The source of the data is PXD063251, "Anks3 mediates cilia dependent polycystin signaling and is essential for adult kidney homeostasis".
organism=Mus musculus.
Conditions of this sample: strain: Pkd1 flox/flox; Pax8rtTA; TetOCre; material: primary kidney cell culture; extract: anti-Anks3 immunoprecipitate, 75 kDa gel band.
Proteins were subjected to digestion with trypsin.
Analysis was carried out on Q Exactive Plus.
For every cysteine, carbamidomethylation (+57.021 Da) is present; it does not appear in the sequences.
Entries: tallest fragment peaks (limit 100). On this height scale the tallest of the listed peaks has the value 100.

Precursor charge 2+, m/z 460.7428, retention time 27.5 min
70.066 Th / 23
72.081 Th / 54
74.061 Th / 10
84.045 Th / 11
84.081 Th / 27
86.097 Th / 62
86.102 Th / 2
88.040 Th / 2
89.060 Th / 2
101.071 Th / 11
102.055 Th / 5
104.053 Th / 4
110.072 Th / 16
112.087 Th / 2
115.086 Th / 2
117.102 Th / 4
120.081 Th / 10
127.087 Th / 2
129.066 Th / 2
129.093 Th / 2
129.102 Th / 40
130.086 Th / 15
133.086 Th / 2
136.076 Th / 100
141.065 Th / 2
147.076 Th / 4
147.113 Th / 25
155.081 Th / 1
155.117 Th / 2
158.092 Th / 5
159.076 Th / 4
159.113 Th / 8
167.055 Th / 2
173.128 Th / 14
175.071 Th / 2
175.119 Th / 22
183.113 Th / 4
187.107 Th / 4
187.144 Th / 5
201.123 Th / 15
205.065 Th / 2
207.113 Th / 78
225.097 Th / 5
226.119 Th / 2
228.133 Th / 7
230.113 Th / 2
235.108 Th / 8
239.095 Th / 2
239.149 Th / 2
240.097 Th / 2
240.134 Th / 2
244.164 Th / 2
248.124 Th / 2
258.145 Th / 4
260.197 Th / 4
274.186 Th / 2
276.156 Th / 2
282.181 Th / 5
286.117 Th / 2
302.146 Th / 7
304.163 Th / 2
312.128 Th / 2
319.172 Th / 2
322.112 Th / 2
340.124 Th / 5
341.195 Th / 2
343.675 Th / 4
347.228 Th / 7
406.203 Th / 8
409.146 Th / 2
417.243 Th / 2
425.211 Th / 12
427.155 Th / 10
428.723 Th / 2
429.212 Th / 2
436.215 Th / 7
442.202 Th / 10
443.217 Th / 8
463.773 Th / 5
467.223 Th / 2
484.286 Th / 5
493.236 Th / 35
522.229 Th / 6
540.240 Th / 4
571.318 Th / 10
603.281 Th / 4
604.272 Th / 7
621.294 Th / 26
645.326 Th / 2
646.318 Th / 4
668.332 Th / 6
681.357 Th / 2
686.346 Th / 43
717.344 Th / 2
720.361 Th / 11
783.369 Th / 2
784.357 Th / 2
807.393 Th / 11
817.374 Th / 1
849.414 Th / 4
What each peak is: 175.119 y(1) | 319.172 y(3) | 406.203 y(4) | 493.236 y(5) | 621.294 y(6) | 720.361 y(7) | 807.393 y(8) | 201.123 b(2) | 158.092 y(1)-NH3 | 302.146 y(3)-NH3 | 603.281 y(6)-H2O | 604.272 y(6)-NH3 | 183.113 b(2)-H2O | 282.181 b(3)-H2O | 173.128 a(2) | 72.081 immonium V | 84.045 immonium Q-NH3 | 86.097 immonium L/I | 101.071 immonium Q | 112.087 immonium R-NH3
Peptide candidates:
1) LSVQSSGSR - 0.99
PTMs: none
Molecular formula: C36H65N13O15
Calculated mass: 919.4723 Da
Mass error: -1.4 ppm
Explained intensity: 33%
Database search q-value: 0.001
Protein: Exocyst complex component 1 (Exoc1, Q8R3S6)
Protein positions: 477-485
Protein's organism: Mus musculus
Likely also present: AYDSHSLK, 2+, precursor 460.73. Ions: 147.113 y(1) | 235.108 b(2) | 260.197 y(2) | 347.228 y(3) | 484.286 y(4) | 571.318 y(5) | 686.346 y(6) | 849.414 y(7)